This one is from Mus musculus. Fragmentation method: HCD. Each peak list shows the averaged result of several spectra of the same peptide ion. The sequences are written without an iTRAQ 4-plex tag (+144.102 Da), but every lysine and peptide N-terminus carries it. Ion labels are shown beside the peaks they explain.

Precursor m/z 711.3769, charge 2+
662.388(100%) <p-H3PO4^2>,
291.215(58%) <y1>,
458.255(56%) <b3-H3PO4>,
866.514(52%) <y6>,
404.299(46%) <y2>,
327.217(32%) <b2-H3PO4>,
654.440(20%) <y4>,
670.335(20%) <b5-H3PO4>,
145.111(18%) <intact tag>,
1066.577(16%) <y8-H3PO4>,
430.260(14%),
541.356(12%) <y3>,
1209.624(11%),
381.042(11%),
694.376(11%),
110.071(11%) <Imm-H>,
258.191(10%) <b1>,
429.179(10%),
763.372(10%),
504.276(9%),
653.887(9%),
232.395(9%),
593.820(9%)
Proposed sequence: IS[+79.9663]MPDLHLK [confident]
Modifications: phosphorylation on S2
Formula: C55[13C]6H105N14[15N]2O18PS
Backbone bonds with an ion: 6 of 8